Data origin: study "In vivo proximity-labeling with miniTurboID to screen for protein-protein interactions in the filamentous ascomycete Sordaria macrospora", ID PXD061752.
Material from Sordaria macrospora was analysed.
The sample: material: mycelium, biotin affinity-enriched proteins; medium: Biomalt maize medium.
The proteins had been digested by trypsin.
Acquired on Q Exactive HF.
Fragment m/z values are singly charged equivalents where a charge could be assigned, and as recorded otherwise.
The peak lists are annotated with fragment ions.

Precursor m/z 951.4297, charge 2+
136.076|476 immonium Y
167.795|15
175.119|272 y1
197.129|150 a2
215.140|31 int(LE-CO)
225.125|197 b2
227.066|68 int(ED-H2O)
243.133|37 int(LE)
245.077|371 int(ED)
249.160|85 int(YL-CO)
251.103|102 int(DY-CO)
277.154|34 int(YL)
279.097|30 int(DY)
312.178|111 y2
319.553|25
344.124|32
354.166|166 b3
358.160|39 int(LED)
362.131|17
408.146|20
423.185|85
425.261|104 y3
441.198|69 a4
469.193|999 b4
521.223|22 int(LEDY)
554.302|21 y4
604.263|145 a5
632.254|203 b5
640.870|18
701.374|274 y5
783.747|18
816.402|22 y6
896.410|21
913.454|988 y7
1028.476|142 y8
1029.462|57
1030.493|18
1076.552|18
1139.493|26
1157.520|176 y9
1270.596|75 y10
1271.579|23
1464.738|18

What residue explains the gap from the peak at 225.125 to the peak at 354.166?
Delta = 129.041; match: glutamate (E) (residue mass 129.043).

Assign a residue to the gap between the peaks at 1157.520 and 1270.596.
The gap comes to 113.076. The residue that fits is leucine or isoleucine (L/I), residue mass 113.084.

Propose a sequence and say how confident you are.
- [Gln->pyro-Glu]-QLEDYLEDPDFEIHR (99%)

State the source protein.
ENTH domain-containing protein (SMACR_05777, A0A8S8ZIV0), residues 255 to 269.

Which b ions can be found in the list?
b2, b3, b4 and b5.

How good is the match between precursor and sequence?
The deviation from the calculated m/z of 951.4312 is -1.6 ppm.